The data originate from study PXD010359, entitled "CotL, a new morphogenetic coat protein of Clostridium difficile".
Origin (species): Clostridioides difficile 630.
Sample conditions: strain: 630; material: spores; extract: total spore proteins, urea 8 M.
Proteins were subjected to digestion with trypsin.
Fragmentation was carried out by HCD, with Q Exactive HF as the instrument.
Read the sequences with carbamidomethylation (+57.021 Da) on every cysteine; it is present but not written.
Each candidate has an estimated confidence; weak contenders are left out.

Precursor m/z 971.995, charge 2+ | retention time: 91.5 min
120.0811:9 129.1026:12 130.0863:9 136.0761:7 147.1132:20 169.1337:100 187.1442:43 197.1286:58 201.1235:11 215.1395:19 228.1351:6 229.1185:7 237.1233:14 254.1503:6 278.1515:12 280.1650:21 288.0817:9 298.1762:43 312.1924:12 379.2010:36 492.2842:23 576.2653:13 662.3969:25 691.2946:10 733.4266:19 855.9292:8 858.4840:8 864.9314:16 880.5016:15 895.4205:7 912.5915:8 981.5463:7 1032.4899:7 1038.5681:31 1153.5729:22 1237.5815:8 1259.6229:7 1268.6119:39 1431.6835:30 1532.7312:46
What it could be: {"TLPVTYDDGTFAGIITMK": "99%"}
PTMs: none | Calculated mass: 1941.9758 Da | Bond coverage: 14 of 17 | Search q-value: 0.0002 | Taxon: Clostridioides difficile
Fragment assignments: 120.08 (Imm-F) | 129.10 (y1-H2O) | 130.09 (y1-NH3) | 136.08 (Imm-Y) | 147.11 (y1) | 187.14 (a2) | 197.13 (b2-H2O) | 201.12 (internal VT) | 215.14 (b2) | 278.15 (y2) | 280.17 (internal PVT-H2O) | 288.08 (internal DDG) | 298.18 (internal PVT) | 312.19 (b3) | 379.20 (y3) | 492.28 (y4) | 576.27 (internal PVTYD) | 662.40 (y6) | 691.29 (internal PVTYDD) | 733.43 (y7) | 855.93 (y16-H2O²⁺) | 864.93 (y16²⁺) | 880.50 (y8) | 981.55 (y9) | 1038.57 (y10) | 1268.61 (y12) | 1431.68 (y13) | 1532.73 (y14)